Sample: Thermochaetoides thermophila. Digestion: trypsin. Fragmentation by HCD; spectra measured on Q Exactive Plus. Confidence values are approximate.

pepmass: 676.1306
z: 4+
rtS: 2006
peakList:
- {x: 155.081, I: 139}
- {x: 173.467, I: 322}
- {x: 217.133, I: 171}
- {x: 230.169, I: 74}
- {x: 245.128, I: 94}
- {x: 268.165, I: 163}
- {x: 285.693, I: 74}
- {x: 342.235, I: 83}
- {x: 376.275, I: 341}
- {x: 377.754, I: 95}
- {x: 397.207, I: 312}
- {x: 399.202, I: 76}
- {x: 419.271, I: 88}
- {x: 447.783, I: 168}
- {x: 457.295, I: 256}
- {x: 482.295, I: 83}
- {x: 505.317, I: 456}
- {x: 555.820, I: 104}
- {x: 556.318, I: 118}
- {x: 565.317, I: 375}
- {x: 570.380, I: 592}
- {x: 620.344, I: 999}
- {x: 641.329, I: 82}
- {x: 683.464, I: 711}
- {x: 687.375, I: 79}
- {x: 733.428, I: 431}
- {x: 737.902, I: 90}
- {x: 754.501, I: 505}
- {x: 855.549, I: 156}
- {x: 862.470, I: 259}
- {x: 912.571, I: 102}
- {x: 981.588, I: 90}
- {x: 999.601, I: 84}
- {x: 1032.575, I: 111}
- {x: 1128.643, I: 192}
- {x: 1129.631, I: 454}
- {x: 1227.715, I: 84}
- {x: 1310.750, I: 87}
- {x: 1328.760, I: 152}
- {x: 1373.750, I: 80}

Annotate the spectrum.
y1 +K(tmt) = 376.275, y2 +E = 505.317, y3 +D = 620.344, y4 +I = 733.428, y5 +E = 862.470, y7 +GL = 1032.575, y8 +P = 1129.631, y8 2+ = 565.317, y10 +PF = 1373.750, y10 2+ = 687.375, y11 2+ +T = 737.902, b2 +(tmt)-NI = 457.295, b3 +L = 570.380, b4 +I = 683.464, b5 +A = 754.501, b6 +T = 855.549, b7 +G = 912.571, b8 +S = 999.601, b9 +E = 1128.643, b10 +V = 1227.715, b11 +T = 1328.760, b8-H2O = 981.588, b11-H2O = 1310.750, int(PG) = 155.081, int(PF-CO) = 217.133, int(PF) = 245.128, int(PGL) = 268.165, int(PGLE) = 397.207, int(PFPG) = 399.202, int(PFPGLE) = 641.329, cleaved tag = 230.169

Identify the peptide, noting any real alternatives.
(tmt)-NILIATGSEVTPFPGLEIDEK(tmt)
Conf.: very strong, 99%
Next best: n/a

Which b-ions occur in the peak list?
b2, b3, b4, b5, b6, b7, b8, b9, b10 and b11.

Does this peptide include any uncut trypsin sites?
No site was missed.

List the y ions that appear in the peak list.
y1, y2, y3, y4, y5, y7, y8, y10 and y11.

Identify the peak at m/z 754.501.
m/z: 754.501 | Ion: b5 | Description: the first 5 residues (NILIA), charge 1+